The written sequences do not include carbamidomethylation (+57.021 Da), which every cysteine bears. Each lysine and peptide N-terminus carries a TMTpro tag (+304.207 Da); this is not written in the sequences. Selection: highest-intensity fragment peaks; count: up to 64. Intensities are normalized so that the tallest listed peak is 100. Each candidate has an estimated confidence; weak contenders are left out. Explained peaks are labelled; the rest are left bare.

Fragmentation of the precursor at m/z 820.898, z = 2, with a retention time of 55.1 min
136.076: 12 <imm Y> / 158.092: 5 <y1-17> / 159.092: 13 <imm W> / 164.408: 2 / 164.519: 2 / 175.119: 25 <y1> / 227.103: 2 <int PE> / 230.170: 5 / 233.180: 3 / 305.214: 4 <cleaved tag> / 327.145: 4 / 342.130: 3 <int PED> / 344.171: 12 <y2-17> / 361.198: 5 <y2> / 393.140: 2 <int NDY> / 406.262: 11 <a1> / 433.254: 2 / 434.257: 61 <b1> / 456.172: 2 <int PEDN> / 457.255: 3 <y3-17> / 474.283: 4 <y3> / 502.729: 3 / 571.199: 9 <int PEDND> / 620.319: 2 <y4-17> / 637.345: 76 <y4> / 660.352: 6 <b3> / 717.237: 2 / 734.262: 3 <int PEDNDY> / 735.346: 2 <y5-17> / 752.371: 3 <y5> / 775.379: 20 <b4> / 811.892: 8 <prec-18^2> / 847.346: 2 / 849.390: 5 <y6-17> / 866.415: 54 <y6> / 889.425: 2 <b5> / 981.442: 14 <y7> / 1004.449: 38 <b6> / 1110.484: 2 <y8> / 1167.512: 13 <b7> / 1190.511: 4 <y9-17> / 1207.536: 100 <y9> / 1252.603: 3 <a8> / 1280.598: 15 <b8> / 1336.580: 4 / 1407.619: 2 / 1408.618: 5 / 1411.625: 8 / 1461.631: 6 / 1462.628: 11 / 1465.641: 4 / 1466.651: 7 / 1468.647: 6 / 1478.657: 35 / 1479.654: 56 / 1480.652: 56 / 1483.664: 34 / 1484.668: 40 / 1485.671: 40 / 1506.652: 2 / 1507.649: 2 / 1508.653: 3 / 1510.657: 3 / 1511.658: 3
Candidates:
1. EPEDNDYLWR - 0.99
Modified residues: only the fixed ones | Formula: C67[13C]7H106N16[15N]2O24 | Monoisotopic mass: 1639.7803 Da | Intensity explained: 61% | Protein match: Anion exchange protein (Slc4a4, E9Q8N8) | Protein positions: 1077-1086 | Measured neutral mass: 1639.781 Da

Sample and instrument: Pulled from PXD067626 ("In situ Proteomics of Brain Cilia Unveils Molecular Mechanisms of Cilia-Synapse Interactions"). Material from Mus musculus was analysed. Streptavidin bead enrichment of biotinylated proteins, on-bead trypsin digestion, TMTpro labelling, pooling, high-pH reversed-phase fractionation (6 or 12 fractions); nanoLC on Accucore C18 with FAIMS on Orbitrap Exploris 480 or Ascend, HCD MS2. Recorded for this sample: extract: streptavidin-enriched biotinylated proteins; fraction: fraction 2. Protease used: trypsin. Tandem mass spectra were obtained by HCD.